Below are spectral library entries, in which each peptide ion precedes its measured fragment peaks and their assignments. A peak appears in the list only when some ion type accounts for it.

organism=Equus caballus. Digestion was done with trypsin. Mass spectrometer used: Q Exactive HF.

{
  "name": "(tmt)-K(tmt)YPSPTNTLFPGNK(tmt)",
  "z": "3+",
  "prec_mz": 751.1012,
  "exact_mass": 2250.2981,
  "peak_list": [[120.081,8,"immonium F"],[136.076,7,"immonium Y"],[155.081,3,"internal PG"],[230.170,58,"cleaved tag"],[322.700,18,"y4++"],[375.749,7,"b2++"],[376.276,20,"y1"],[396.234,3,"y5++"],[467.792,15,"b4++"],[490.318,9,"y2"],[547.340,20,"y3"],[566.842,10,"b6++"],[587.428,11,"b1"],[614.858,3,"b7-H2O++"],[623.863,37,"b7++"],[644.392,100,"y4"],[665.382,22,"b8-H2O++"],[674.387,46,"b8++"],[721.923,8,"b9-H2O++"],[722.495,5,"a2"],[730.929,19,"b9++"],[791.461,28,"y5"],[804.464,4,"b10++"],[904.545,5,"y6"],[906.580,3,"a4"],[934.576,7,"b4"],[1246.721,3,"b7"],[1347.769,3,"b8"],[1460.851,3,"b9"]]
}
Match confidence: very high, 99%

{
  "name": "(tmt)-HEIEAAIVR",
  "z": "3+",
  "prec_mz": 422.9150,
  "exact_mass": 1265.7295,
  "peak_list": [[110.071,30,"immonium H"],[157.133,8,"internal AI-CO"],[158.092,10,"y1-NH3"],[173.092,4,"internal EA-CO"],[175.119,50,"y1"],[184.118,15,"b1++"],[185.128,7,"internal AI"],[185.165,6,"internal IV-CO"],[201.087,6,"internal EA"],[213.159,4,"internal IV"],[230.170,57,"cleaved tag"],[248.639,25,"b2++"],[256.165,9,"internal AAI"],[257.160,22,"y2-NH3"],[272.124,13,"internal EAA"],[274.187,20,"y2"],[305.181,7,"b3++"],[339.234,20,"a1"],[367.228,100,"b1"],[369.702,7,"b4++"],[370.244,5,"y3-NH3"],[385.207,4,"internal IEAA"],[387.271,21,"y3"],[458.308,31,"y4"],[468.276,17,"a2"],[496.271,99,"b2"],[529.345,47,"y5"],[609.355,12,"b3"],[640.377,14,"y6-H2O"],[658.387,41,"y6"],[738.397,6,"b4"],[771.471,4,"y7"]]
}
Match confidence: very high, 99%

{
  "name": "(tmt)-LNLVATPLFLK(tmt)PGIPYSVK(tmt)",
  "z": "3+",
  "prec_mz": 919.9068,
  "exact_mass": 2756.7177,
  "peak_list": [[120.081,7,"immonium F"],[155.081,8,"internal PG"],[211.144,6,"internal PL"],[230.170,100,"cleaved tag"],[315.259,12,"a1"],[343.254,16,"b1"],[376.275,32,"y1"],[429.302,6,"a2"],[457.297,27,"b2"],[475.343,8,"y2"],[542.386,12,"a3"],[562.376,17,"y3"],[570.380,25,"b3"],[641.454,8,"a4"],[669.449,31,"b4"],[723.959,12,"y9++"],[725.440,7,"y4"],[740.485,23,"b5"],[822.492,64,"y5"],[828.555,16,"internal PLFLK(tmt)"],[835.043,39,"b11++"],[841.534,29,"b6"],[912.083,13,"b13++"],[959.107,6,"y13++"],[959.605,8,"y13++ isotope"],[968.623,5,"b14++"],[969.126,8,"b14++ isotope"],[1051.676,5,"b8"],[1089.651,59,"y8"],[1198.736,6,"b9"]]
}
Match confidence: very high, 99%

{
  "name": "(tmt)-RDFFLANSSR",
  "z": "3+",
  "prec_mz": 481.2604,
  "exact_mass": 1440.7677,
  "peak_list": [[112.087,11,"immonium R-NH3"],[120.081,100,"immonium F"],[158.092,20,"y1-NH3"],[175.119,38,"y1"],[186.087,5,"internal AN"],[193.639,9,"b1++"],[202.082,4,"internal NS"],[230.170,20,"cleaved tag"],[245.124,10,"y2-NH3"],[251.153,51,"b2++"],[262.151,7,"y2"],[324.686,9,"b3++"],[332.156,7,"y3-NH3"],[349.183,13,"y3"],[398.220,17,"b4++"],[446.199,11,"y4-NH3"],[454.763,17,"b5++"],[463.225,29,"y4"],[475.259,3,"parent-H2O+++"],[475.591,5,"parent-NH3+++"],[484.271,39,"b2-NH3"],[490.281,16,"b6++"],[501.298,4,"b2"],[516.253,3,"y5-H2O"],[517.235,7,"y5-NH3"],[534.263,64,"y5"],[547.303,23,"b7++"],[590.818,3,"b8++"],[631.340,37,"b3-NH3"],[647.346,29,"y6"],[767.440,7,"a4"],[778.408,21,"b4-NH3"],[794.414,8,"y7"],[795.433,9,"b4"],[880.523,4,"a5"],[891.493,4,"b5-NH3"],[908.520,4,"b5"],[941.483,10,"y8"],[1056.509,4,"y9"]]
}
Match confidence: very high, 99%